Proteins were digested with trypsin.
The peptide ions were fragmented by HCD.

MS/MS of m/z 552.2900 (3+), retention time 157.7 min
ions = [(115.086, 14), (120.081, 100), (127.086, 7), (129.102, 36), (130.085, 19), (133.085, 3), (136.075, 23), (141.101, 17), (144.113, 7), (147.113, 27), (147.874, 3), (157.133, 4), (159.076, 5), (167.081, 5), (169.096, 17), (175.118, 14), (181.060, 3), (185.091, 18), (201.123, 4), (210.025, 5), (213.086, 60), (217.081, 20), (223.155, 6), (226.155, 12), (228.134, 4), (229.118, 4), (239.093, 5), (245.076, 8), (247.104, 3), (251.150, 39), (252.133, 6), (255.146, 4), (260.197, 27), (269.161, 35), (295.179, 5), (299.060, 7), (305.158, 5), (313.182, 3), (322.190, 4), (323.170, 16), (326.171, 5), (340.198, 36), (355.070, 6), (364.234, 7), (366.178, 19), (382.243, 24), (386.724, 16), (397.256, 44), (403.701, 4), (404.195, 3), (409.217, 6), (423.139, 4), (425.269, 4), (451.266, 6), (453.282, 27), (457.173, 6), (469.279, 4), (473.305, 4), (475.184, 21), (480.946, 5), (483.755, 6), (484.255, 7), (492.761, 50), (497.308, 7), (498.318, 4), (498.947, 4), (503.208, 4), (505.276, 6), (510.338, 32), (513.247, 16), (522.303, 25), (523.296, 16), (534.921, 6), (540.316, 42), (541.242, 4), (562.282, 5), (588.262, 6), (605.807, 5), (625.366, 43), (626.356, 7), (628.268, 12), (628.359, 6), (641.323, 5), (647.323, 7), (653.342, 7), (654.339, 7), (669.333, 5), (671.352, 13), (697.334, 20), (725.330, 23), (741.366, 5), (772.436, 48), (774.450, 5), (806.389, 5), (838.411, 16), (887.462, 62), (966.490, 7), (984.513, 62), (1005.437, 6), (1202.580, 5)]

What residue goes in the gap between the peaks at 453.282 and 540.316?
The spacing comes out at 87.034. That corresponds to serine (S), residue mass 87.032.

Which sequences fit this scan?
[Carbamyl]-APKISMPDFDLHLK
Chance of being right: 99%
Other possibilities: n/a

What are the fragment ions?
120.081 = imm F; 984.513 = y8; 887.462 = y7; 213.086 = int. PD; 492.761 = y8^2+; 772.436 = y6; 397.256 = y3; 625.366 = y5; 540.316 = b5; 251.150 = int. LH; 340.198 = b3; 129.102 = y1-H2O; 510.338 = y4; 147.113 = y1; 453.282 = b4; 260.197 = y2; 522.303 = b5-H2O; 725.330 = int. PDFDLH; 475.184 = int. PDFD; 130.085 = y1-NH3; 366.178 = int. DLH; 185.091 = int. PD-CO; 513.247 = int. FDLH; 386.724 = y6^2+; 323.170 = b3-NH3; 671.352 = b6; 226.155 = int. PK; 484.255 = y8-H2O^2+ isotope; 653.342 = b6-H2O; 364.234 = int. LHL; 483.755 = y8-H2O^2+; 588.262 = int. PDFDL; 223.155 = int. LH-CO; 1202.580 = y10; 322.190 = b3-H2O; 229.118 = int. DL; 201.123 = int. IS

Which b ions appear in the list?
b3, b4, b5 and b6.